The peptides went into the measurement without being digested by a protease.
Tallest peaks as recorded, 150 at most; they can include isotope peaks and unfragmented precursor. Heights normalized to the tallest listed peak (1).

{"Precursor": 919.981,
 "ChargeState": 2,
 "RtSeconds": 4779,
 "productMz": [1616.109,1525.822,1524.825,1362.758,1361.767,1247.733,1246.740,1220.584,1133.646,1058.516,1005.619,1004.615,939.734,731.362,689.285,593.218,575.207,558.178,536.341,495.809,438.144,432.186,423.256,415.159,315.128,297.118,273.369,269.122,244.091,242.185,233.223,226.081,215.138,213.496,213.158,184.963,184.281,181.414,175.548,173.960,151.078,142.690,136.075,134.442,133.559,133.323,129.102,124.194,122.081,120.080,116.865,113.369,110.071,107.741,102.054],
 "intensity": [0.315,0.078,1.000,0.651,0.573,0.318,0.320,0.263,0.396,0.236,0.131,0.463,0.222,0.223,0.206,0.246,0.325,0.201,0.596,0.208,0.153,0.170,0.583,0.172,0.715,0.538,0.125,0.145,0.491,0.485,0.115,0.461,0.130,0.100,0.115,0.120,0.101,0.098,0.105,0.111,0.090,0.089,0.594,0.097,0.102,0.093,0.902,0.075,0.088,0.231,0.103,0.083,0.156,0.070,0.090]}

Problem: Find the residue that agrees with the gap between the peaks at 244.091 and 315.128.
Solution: Gap of 71.037 observed, consistent with residue mass 71.037 for alanine (A).

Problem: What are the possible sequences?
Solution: ENAYDLEANLAVLKLY, probability 99%

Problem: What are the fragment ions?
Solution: a1+ = 102.054, imm Y = 136.075, internal-VL = 213.158, b2-H2O+ = 226.081, internal-LK = 242.185, b2+ = 244.091, b3-H2O+ = 297.118, b3+ = 315.128, y3+ = 423.256, y4+ = 536.341, b5-H2O+ = 575.207, b5+ = 593.218, b6-NH3+ = 689.285, y9+ = 1004.615, y9+ isotope = 1005.619, y10+ = 1133.646, y11+ = 1246.740, y11+ isotope = 1247.733, y12+ = 1361.767, y12+ isotope = 1362.758, y13+ = 1524.825, y13+ isotope = 1525.822

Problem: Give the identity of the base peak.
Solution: Assignment for m/z 1524.825: y13+, i.e. the last 13 residues (YDLEANLAVLKLY), charge 1+.

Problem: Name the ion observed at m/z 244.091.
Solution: The m/z 244.091 peak is b2+, meaning the first 2 residues (EN), charge 1+.

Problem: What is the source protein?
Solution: Eukaryotic translation initiation factor 3 subunit K (EIF3K, Q3T0V3), residues 39 to 54.